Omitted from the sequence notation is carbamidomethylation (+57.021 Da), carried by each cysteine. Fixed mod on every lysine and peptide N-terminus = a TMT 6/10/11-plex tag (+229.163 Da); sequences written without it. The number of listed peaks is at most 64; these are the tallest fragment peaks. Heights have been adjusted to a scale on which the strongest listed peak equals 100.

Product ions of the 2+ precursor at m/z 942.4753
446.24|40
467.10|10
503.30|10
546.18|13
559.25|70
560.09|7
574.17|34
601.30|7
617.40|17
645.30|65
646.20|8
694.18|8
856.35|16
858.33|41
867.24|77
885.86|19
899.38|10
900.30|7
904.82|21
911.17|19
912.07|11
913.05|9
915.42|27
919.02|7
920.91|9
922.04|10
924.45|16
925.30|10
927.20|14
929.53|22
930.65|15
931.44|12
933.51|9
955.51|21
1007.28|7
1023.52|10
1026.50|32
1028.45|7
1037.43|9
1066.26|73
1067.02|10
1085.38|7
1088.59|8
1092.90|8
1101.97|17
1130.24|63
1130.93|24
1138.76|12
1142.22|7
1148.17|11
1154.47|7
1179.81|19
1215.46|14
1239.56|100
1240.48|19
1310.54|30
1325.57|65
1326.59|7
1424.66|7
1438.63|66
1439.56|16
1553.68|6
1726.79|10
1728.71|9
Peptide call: TDGAAPNVAPSDVGGGGGR
How sure: 99%
Monoisotopic mass: 1882.9336 Da
Share of listed intensity explained: 54%
Neutral mass: 1882.936 Da
Annotated peaks: 446.24 b2; 503.30 b3; 546.18 a4; 559.25 y7; 560.09 y7 M+1; 574.17 b4; 617.40 a5; 645.30 b5; 646.20 b5 M+1; 856.35 b7; 858.33 y10; 929.53 y11; 930.65 y11 M+1; 933.51 precursor-H2O++; 955.51 b8; 1026.50 b9; 1028.45 y12; 1239.56 y14; 1240.48 y14 M+1; 1310.54 y15; 1325.57 b12; 1326.59 b12 M+1; 1424.66 b13; 1438.63 y17; 1439.56 y17 M+1; 1553.68 y18

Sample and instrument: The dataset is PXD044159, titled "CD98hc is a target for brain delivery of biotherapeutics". The sample derives from Homo sapiens. The sample was digested using trypsin. Spectra from Orbitrap Fusion, fragmentation method CID. MS2 resolution: low (0.5 m/z tolerance).